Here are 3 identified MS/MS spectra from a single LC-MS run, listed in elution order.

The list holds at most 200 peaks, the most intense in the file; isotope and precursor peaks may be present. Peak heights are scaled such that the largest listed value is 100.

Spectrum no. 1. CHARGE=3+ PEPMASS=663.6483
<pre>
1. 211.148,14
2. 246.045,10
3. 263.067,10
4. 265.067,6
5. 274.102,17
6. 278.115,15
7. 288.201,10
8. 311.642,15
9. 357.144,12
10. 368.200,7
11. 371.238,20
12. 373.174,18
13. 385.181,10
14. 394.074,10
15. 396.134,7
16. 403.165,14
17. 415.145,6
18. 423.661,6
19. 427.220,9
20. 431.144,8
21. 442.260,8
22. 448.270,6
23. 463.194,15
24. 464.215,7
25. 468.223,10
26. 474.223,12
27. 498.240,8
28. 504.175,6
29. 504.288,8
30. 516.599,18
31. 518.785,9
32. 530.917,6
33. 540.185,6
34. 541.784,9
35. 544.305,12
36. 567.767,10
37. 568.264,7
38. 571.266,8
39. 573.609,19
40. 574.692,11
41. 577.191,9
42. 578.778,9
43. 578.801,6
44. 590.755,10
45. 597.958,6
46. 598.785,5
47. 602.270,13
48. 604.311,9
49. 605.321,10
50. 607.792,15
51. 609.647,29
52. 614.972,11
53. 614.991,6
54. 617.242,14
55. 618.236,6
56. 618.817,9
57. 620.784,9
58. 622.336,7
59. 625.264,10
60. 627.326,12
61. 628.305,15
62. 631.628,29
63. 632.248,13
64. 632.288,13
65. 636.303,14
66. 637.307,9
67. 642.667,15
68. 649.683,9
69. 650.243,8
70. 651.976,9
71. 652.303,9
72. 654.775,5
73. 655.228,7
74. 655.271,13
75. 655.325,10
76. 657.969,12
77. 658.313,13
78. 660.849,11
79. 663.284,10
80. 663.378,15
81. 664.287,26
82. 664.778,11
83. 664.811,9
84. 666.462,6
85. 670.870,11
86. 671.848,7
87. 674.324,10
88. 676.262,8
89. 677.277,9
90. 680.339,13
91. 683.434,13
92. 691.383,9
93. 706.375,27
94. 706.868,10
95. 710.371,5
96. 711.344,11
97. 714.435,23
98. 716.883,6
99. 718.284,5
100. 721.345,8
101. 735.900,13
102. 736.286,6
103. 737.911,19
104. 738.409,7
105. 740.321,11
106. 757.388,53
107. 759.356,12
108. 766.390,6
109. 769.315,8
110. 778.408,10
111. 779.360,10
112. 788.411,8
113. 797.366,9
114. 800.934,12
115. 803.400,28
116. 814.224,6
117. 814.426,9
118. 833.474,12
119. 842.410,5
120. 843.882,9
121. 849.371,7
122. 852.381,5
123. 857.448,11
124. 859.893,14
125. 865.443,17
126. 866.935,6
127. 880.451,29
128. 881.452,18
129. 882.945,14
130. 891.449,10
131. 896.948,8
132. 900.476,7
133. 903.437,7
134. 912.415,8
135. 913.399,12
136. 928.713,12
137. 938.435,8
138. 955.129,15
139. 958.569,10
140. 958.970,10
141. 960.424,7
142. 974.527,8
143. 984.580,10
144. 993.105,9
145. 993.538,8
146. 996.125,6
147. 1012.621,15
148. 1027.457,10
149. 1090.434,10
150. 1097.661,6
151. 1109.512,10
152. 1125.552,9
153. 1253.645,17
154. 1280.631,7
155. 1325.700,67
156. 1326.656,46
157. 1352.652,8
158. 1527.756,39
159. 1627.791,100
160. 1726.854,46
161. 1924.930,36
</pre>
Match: DM(ox)VTDASPYLFEATEKR
P(correct): 90%
Alternatives: n/a
Monoisotopic mass: 1987.9197 Da
Annotation:
y7 880.45
y8 993.54
y9(2+) 578.80
y10 1253.65
y10(2+) 627.33
y14 1627.79
y15 1726.85
b2 263.07
b7 736.29
y10-NH3(2+) 618.82
parent-NH3(3+) 657.97
y7+i 881.45

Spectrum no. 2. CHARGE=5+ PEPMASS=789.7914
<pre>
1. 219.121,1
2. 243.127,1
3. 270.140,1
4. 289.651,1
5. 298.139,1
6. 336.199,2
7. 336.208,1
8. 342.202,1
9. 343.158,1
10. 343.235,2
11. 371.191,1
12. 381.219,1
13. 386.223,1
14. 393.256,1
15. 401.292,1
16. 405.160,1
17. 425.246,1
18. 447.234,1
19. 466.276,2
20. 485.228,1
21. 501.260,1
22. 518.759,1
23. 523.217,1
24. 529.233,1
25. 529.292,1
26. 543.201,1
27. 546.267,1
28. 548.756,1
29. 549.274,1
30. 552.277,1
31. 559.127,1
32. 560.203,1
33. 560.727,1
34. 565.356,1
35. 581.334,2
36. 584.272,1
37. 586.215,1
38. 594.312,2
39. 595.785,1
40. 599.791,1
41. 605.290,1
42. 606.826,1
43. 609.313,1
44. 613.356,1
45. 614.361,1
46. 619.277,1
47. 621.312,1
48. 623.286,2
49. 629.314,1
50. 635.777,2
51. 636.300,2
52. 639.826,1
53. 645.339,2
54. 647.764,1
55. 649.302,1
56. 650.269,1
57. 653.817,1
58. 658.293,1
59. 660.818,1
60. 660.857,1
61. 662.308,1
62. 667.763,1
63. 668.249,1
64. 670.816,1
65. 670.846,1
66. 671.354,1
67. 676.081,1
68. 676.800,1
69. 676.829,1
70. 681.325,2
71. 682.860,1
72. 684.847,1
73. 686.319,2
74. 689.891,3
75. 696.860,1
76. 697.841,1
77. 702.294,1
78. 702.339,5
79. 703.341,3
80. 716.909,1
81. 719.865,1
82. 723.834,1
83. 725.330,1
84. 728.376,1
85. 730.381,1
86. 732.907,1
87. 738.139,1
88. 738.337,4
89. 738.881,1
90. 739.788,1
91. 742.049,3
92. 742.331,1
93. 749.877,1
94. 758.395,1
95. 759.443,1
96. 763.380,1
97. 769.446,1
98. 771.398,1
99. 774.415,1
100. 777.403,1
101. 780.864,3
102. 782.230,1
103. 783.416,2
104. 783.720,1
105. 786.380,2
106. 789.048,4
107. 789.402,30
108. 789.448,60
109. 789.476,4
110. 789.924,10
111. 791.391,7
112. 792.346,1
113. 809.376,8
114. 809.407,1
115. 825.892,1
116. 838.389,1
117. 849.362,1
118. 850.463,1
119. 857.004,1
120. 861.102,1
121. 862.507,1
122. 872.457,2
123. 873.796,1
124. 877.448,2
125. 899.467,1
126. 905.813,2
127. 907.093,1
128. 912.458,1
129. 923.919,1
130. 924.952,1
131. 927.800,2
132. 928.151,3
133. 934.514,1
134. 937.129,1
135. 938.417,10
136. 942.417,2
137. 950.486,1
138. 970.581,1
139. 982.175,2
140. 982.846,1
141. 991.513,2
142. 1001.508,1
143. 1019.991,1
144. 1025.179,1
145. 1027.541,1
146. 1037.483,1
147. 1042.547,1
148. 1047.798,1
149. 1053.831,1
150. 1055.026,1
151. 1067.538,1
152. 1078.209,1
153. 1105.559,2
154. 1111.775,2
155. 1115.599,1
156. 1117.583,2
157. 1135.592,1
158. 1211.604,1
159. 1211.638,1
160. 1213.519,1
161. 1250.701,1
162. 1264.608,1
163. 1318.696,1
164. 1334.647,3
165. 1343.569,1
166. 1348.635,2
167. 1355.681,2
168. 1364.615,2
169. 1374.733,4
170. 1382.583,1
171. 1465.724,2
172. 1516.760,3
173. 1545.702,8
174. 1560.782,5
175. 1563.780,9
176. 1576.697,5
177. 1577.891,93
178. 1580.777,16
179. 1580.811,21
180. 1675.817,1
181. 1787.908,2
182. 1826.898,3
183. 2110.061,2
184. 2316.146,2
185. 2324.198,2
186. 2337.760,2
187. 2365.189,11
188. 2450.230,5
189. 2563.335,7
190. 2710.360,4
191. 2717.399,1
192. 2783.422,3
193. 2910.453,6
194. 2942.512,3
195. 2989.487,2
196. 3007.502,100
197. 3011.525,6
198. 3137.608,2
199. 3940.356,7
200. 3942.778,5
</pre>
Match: VHVSEEGAEPEAM(ox)LEVLGPKPALPAGTEDTAKEDAANR
P(correct): 90%
Alternatives: n/a
Monoisotopic mass: 3943.9109 Da
Annotation:
y5 546.27
y15 1545.70
y18 1826.90
y21(2+) 1055.03
y23(3+) 774.42
y24 2450.23
y25 2563.34
y26 2710.36
y26(2+) 1355.68
y27(3+) 927.80
y28 2910.45
y29 3007.50
b3 336.20
b5 552.28
b6 681.33
b7 738.34
b8 809.38
b9 938.42
b13 1382.58
y5-NH3 529.23
y27-CH4SO 2717.40
y29-H2O 2989.49
b2-H2O 219.12
parent-NH3(5+) 786.38
int(AEP) 298.14
int(LEV) 342.20

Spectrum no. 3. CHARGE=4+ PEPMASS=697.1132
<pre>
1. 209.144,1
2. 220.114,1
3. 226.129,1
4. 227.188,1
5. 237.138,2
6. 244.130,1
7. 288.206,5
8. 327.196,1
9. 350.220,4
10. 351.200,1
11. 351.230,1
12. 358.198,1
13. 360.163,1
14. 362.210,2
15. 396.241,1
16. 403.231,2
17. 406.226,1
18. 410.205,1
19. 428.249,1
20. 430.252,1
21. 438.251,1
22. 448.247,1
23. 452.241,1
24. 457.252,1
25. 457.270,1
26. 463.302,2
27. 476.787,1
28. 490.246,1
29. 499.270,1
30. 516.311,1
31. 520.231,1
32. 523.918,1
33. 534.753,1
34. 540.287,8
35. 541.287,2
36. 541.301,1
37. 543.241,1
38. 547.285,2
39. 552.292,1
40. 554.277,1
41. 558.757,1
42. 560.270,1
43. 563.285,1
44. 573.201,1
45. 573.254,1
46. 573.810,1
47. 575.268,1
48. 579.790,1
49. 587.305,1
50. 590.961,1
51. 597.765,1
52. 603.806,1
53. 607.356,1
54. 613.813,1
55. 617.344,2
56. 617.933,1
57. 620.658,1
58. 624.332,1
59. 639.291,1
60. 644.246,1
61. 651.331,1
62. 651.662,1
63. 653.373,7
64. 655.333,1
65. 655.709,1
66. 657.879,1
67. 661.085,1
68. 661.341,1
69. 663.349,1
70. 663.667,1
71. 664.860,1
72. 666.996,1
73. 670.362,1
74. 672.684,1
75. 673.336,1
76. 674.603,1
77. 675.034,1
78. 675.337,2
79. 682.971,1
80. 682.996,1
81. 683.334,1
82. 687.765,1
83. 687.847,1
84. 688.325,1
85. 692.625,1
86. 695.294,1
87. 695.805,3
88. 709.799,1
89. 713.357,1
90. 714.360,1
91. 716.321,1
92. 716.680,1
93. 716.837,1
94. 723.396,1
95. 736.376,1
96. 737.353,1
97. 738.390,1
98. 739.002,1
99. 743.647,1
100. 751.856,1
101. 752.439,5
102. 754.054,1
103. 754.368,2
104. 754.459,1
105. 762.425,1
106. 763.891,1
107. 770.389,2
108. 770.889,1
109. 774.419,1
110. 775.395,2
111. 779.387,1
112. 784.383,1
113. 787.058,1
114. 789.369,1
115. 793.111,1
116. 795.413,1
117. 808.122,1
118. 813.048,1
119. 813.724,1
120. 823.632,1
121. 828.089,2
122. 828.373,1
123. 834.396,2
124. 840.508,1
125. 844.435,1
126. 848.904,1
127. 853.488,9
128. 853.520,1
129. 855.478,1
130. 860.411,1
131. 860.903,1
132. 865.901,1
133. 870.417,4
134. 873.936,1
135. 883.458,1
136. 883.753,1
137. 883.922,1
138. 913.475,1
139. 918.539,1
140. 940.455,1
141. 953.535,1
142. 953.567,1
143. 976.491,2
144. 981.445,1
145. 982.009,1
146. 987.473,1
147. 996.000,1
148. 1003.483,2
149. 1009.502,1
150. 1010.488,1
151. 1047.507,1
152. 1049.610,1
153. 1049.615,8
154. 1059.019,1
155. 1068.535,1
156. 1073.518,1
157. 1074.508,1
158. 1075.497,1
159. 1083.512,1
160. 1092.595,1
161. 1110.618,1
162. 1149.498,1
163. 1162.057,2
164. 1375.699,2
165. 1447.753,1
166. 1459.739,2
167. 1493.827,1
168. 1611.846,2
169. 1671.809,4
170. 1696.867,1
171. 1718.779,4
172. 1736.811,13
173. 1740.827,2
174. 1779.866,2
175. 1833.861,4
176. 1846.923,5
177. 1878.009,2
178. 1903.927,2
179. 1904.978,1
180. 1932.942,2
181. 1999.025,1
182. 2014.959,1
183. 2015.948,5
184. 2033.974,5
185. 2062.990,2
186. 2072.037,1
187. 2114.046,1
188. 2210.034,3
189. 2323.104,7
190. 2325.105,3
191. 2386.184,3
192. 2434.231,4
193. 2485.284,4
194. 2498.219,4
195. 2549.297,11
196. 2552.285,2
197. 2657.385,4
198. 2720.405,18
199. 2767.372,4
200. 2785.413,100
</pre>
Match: HVIIIM(ox)TDGLHNM(ox)GGDPVTVIHDIR
P(correct): 99%
Alternatives: n/a
Monoisotopic mass: 2784.4051 Da
Annotation:
y2 288.21
y3 403.23
y4 540.29
y5 653.37
y5(2+) 327.20
y6 752.44
y7 853.49
y8(2+) 476.79
y9 1049.61
y13(2+) 713.36
y14(2+) 770.39
y17 1846.92
y19 2062.99
y19(3+) 688.33
y20 2210.03
y20(3+) 737.35
y21 2323.10
y21(2+) 1162.06
y23 2549.30
y24(3+) 883.46
b2 237.14
b3 350.22
b4 463.30
b6(2+) 362.21
b13(2+) 754.37
b16 1736.81
b17 1833.86
b18 1932.94
b19 2033.97
b23 2498.22
y9-H2O(2+) 516.31
y10-H2O(2+) 573.81
y23-CH4SO 2485.28
b16-H2O 1718.78
b16-NH3(2+) 860.41
b19-H2O 2015.95
b23-CH4SO 2434.23
parent 2785.41
y4+i 541.29
y14(2+)+i 770.89

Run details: The sample was obtained from Bos taurus. Conditions of this sample: material: feces; setting: rewilded free-ranging herd, forest and coastal foraging; extract: microbial cell protein, in-gel tryptic digest. Cleavage enzyme: trypsin. Note that the instrument was timsTOF Pro.